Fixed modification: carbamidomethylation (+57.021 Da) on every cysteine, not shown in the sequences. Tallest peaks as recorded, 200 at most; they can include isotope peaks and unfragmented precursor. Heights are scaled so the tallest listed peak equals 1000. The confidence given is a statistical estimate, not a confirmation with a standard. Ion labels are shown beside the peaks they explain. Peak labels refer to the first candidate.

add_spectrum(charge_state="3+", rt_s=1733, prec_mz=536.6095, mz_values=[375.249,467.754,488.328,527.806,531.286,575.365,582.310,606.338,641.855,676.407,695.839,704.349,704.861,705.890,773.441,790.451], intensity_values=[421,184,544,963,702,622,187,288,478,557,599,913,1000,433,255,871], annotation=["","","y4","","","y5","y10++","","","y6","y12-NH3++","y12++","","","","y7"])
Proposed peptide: SLDEMNKNTSILSR, 90%
Modified residues: none | Formula: C65H114N20O25S | Precursor mass error: +5.1 ppm | Backbone bonds with an ion: 6 of 13 | Precursor neutral mass: 1606.807 Da | Order not shown by the fragments: S1-L2, D3-E4, M5-K7, I11-R14

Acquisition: Sample organism: Arabidopsis thaliana. Sample details: strain: Col-0; time: 2.5 weeks growth; medium: soil, 16 hour photoperiod. enzyme=trypsin. Recorded on Q Exactive.